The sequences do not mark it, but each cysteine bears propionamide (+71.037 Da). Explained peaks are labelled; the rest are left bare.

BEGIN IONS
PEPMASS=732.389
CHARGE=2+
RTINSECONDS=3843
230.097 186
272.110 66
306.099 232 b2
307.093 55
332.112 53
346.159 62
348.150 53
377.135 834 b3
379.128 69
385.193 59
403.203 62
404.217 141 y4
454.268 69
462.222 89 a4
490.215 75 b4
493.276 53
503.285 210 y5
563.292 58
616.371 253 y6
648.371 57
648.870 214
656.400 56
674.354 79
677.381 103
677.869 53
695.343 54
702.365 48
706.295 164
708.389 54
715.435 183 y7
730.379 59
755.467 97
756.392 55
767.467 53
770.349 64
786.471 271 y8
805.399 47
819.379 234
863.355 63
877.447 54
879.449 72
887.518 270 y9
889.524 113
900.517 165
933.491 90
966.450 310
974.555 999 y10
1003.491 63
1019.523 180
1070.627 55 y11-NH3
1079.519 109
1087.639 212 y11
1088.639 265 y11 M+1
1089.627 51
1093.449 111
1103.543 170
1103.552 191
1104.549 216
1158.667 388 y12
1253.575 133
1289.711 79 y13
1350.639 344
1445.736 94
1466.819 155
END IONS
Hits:
#1 CMALSTAVLVGEAK [99%]
Modified residues: only the fixed ones
Theoretical neutral mass: 1462.7524 Da
Matched intensity: 48%
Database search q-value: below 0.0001
Source protein: Methylmalonate-semialdehyde/malonate-semialdehyde dehydrogenase [acylating], mitochondrial (ALDH6A1, Q02252)
Location: 317-330
Protein's organism: Homo sapiens
Precursor neutral mass: 1462.763 Da
Stretches of unproven order: G11-K14
Likely also present: LPCIFICENNR [z=2] - b3 385.193, y3 403.203, y5 706.295, y6 819.379, y7 966.450, y9 1253.575, y10 1350.639

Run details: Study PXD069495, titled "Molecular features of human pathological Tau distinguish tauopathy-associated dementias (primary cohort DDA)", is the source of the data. Origin (species): Homo sapiens. Sample details: material: cerebral cortex; clinical group: Alzheimer disease; extract: sarkosyl-insoluble fraction. Protein digestion was performed with trypsin. The experiment used timsTOF Pro as its mass spectrometer.